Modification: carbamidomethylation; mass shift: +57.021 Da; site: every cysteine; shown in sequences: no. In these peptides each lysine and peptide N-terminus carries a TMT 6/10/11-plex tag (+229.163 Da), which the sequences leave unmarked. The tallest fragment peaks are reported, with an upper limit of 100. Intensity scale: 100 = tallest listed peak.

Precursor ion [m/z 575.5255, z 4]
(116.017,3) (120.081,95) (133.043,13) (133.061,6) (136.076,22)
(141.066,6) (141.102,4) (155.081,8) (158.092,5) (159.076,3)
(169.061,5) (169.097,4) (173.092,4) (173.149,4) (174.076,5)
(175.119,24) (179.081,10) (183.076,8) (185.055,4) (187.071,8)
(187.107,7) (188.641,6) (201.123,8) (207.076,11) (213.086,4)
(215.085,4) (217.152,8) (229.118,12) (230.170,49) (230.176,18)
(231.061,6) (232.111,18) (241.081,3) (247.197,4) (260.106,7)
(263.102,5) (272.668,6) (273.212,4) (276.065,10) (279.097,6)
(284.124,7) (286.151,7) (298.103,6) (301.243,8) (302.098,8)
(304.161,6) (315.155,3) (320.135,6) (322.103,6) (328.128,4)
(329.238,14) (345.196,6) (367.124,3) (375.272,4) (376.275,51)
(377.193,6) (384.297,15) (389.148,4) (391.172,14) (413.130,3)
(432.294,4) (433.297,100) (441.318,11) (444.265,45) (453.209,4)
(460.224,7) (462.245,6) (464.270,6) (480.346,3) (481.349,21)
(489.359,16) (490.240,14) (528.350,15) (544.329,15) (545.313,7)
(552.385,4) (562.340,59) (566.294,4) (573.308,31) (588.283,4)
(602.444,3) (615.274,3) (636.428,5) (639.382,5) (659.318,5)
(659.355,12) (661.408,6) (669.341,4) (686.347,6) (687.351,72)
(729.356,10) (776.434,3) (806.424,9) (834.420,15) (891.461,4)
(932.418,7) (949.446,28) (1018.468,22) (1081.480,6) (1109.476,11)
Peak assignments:
  120.081 imm F
  133.043 imm C(cam)
  159.076 internal-AD-CO
  187.071 internal-AD
  188.641 y1²⁺
  201.123 internal-VE-CO
  217.152 y2²⁺
  229.118 internal-VE
  230.170 tag ion
  231.061 internal-DD
  232.111 internal-CV-CO
  260.106 internal-CV
  263.102 internal-FD
  272.668 y3-H2O²⁺
  276.065 internal-DC
  301.243 a1
  302.098 internal-ADD
  329.238 b1
  376.275 y1
  389.148 internal-CVE
  433.297 y2
  444.265 b2
  544.329 y3-H2O
  545.313 a3
  562.340 y3
  573.308 b3
  659.355 a4
  661.408 y4
  669.341 b4-H2O
  687.351 b4
  776.434 y5
  806.424 a5
  834.420 b5
  891.461 y6
  932.418 b6-NH3
  949.446 b6
  1081.480 a7
  1109.476 b7
Putative peptide: VDENFDCVEADDVEGK
Assignment confidence: 99%
Modifications: only the fixed ones
Chemical formula: C91[13C]8H153N21[15N]2O37S
Monoisotopic mass: 2298.0728 Da
Mass error: +0.1 ppm
Explained intensity: 63%
Bond coverage: 13 of 15
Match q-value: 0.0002
Protein match: Histone acetyltransferase type B catalytic subunit (HAT1, O14929)
Position in protein: 95-110
Protein's organism: Homo sapiens
Neutral mass: 2298.073 Da
Order not fixed by the main ion series: V8-A10

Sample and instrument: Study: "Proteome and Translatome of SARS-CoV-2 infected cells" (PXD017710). Species: Homo sapiens. The digest was prepared with trypsin. How were the spectra acquired? On Q Exactive HF, using HCD.